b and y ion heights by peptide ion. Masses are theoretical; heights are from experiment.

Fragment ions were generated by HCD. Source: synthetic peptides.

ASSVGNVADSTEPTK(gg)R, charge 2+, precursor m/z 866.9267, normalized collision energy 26
-----
175.119=7 = y1
246.108=2 = b3
345.177=3 = b4
402.198=1 = b5
417.257=1 = y2
516.241=6 = b6
559.775=1 = y9^2+
609.310=2 = y10^2+
615.357=46 = y4
666.331=5 = y11^2+
686.347=6 = b8
694.842=17 = y12^2+
744.400=26 = y5
779.871=2 = b15^2+
787.892=15 = y14^2+
801.374=7 = b9
831.408=6 = y15^2+
845.448=14 = y6
888.406=2 = b10
932.480=30 = y7
989.453=2 = b11
1047.506=39 = y8
1118.544=100 = y9
1217.612=19 = y10
1331.655=9 = y11
1388.676=27 = y12
1558.734=3 = b15
-----

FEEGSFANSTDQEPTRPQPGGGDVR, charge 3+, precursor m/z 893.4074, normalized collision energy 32
-----
175.119=14 = y1
252.132=1 = y5^2+
274.187=100 = y2
277.118=33 = b2
406.161=6 = b3
463.182=2 = b4
519.776=1 = y10^2+
550.214=3 = b5
618.826=27 = y12^2+
657.331=7 = y7
683.347=5 = y13^2+
697.283=2 = b6
747.376=37 = y14^2+
785.390=1 = y8
804.890=7 = y15^2+
855.414=15 = y16^2+
882.443=12 = y9
898.930=21 = y17^2+
955.951=41 = y18^2+
991.470=44 = y19^2+
1065.004=23 = y20^2+
1108.520=12 = y21^2+
1137.031=21 = y22^2+
1201.552=22 = y23^2+
1236.644=1 = y12
1266.073=2 = y24^2+
-----

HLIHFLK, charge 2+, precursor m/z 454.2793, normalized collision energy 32
-----
147.113=49 = y1
251.150=100 = b2
260.197=25 = y2
324.684=43 = b5^2+
364.234=38 = b3
381.227=6 = b6^2+
407.265=25 = y3
501.293=73 = b4
544.324=20 = y4
648.362=32 = b5
657.408=36 = y5
761.446=10 = b6
770.492=29 = y6
-----